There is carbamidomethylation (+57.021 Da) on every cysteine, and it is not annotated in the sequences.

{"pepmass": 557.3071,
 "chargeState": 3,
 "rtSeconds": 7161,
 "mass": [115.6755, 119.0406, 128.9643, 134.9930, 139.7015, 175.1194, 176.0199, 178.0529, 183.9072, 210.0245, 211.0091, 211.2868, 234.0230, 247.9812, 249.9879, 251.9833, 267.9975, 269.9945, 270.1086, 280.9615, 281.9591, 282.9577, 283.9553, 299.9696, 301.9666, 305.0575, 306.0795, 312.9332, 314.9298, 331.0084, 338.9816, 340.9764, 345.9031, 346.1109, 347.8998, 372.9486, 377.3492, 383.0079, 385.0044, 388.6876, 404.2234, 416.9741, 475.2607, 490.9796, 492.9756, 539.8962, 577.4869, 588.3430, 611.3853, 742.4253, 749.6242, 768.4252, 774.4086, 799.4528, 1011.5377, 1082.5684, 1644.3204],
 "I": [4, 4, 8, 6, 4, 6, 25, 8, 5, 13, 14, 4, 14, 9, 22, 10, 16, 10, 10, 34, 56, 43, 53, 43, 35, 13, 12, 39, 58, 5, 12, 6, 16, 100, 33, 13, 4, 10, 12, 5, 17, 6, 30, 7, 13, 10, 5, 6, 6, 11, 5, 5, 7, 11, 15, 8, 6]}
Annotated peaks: 175.1194 y1 +R; 404.2234 y4 +GAT; 475.2607 y5 +A; 588.3430 y6 +L; 774.4086 y8 +DA; 611.3853 b5; 742.4253 b6 +M; 799.4528 b7 +G; 1011.5377 b9 +PD; 1082.5684 b10 +A
Candidate: LRLDLMGPDALAGATR, probability 90%
Modifications: none; Precursor error: +0.8 ppm; Bonds covered: 9 of 15; Observed mass: 1668.899 Da; Residues the ladder does not order: L1-L5, G13-T15

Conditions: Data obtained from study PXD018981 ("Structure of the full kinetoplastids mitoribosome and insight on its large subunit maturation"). Species listed for the study: Leishmania tarentolae and Trypanosoma cruzi cruzi. Proteolysis: trypsin. Instrument of acquisition: Q Exactive.